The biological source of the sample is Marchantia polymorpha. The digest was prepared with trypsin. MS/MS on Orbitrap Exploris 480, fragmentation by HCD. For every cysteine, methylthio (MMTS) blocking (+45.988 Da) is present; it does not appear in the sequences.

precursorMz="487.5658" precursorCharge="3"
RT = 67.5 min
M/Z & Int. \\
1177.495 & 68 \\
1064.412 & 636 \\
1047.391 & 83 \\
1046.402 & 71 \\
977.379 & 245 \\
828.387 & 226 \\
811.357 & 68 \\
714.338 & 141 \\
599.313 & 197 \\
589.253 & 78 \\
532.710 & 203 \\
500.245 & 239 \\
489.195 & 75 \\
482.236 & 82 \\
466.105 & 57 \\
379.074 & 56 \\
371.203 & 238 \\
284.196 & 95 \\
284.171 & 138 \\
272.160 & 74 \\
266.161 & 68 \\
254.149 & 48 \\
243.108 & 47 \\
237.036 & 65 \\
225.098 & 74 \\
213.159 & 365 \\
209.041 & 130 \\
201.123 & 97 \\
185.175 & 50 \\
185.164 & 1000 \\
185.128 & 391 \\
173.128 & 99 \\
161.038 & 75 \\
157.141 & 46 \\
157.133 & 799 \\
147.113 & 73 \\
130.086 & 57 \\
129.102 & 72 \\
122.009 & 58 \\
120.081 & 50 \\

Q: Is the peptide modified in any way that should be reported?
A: No reportable modification.

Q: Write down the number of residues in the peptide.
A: Residues: 13.

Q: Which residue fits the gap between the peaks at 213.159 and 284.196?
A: The interval measures 71.037 and matches alanine (A), residue mass 71.037.

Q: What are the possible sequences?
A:
* VLALSCNDVESHK: 99%

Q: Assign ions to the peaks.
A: y(1)-H2O at 129.102 | y(1)-NH3 at 130.086 | y(1) at 147.113 | internal-LA-CO at 157.133 | internal-LS-CO at 173.128 | internal-LA at 185.128 | a(2) at 185.164 | internal-LS at 201.123 | internal-SC-CO at 209.041 | b(2) at 213.159 | internal-SH at 225.098 | internal-SC at 237.036 | internal-ALS-H2O at 254.149 | y(2)-H2O at 266.161 | internal-ALS at 272.160 | y(2) at 284.171 | b(3) at 284.196 | y(3) at 371.203 | internal-CND at 379.074 | internal-SCND at 466.105 | y(4)-H2O at 482.236 | y(8)++ at 489.195 | y(4) at 500.245 | y(9)++ at 532.710 | y(10)++ at 589.253 | y(5) at 599.313 | y(6) at 714.338 | y(7)-NH3 at 811.357 | y(7) at 828.387 | y(8) at 977.379 | y(9)-H2O at 1046.402 | y(9)-NH3 at 1047.391 | y(9) at 1064.412 | y(10) at 1177.495

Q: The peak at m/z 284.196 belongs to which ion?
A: m/z 284.196 is assigned as b(3), that is, the first 3 residues (VLA), charge 1+.

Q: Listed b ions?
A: b2 and b3.

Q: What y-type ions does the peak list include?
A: y1, y2, y3, y4, y5, y6, y7, y8, y9 and y10.

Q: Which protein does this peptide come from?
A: Peroxiredoxin (AXG93_903s1190, A0A176VZA8), residues 103 to 115.